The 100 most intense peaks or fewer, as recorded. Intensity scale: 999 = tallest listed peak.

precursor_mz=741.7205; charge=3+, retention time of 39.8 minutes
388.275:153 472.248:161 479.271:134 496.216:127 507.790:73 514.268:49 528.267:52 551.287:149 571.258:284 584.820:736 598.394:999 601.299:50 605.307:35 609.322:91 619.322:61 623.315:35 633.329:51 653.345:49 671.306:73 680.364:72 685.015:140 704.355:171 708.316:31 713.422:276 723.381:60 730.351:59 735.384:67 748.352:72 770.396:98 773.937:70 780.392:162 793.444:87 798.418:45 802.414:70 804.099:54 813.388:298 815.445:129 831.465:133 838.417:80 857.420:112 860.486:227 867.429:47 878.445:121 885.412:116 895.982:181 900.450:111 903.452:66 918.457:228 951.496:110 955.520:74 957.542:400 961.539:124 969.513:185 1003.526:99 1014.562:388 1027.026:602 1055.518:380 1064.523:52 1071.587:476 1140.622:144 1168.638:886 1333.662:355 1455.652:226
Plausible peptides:
* GLDFEDKLHPGGPFDPLGLAK (99%)
Modifications: none
Formula: C103H155N25O30
Bonds covered: 14 of 20
Measured neutral mass: 2222.140 Da
Specificity: one end was not made by the enzyme
Stretches of unproven order: G1-L2, K7-L8, P16-L19, A20-K21
Peak labels:
y6: 598.394
y7: 713.422
y8: 860.486
y9: 957.542
y9++: 479.271
y10: 1014.562
y10++: 507.790
y11: 1071.587
y12: 1168.638
y12++: 584.820
y13++: 653.345
y15++: 773.937
y16++: 831.465
y17++: 895.982
y18++: 969.513
y19++: 1027.026
y19+++: 685.015
b8: 918.457
b9: 1055.518
b9++: 528.267
b11++: 605.307
b15++: 813.388
b19++: 1003.526
b8-H2O: 900.450

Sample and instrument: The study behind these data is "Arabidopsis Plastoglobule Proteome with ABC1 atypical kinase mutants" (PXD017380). Sample source (organism): Arabidopsis thaliana. Sample details: strain: Col-0; time: 2.5 weeks growth; medium: soil, 16 hour photoperiod. Digestion protease: trypsin. Instrument: Q Exactive.